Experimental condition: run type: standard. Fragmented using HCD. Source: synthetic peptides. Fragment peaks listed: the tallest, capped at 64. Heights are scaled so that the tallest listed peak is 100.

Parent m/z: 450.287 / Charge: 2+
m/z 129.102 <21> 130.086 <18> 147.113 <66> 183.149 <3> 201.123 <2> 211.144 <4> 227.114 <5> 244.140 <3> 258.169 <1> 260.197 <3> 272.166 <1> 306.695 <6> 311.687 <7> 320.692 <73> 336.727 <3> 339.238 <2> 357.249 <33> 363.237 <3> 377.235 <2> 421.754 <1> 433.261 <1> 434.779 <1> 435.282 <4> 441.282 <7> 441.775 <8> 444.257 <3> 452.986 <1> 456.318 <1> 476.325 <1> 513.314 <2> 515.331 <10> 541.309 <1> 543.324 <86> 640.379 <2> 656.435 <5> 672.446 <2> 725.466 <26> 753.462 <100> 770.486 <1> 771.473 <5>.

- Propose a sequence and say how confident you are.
  SRISVPIK, 0.98

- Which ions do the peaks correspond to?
  129.102	y1-H2O
130.086	y1-NH3
147.113	y1
183.149	int(PI-CO)
201.123	int(IS)
211.144	int(PI)
227.114	b2-NH3
244.140	b2
260.197	y2
272.166	b5 2+
311.687	b6-H2O 2+
320.692	b6 2+
339.238	y3-H2O
357.249	y3
377.235	b7 2+
441.282	prec-H2O 2+
441.775	prec-NH3 2+
444.257	b4
456.318	y4
515.331	a5
543.324	b5
640.379	b6
656.435	y6
725.466	a7
753.462	b7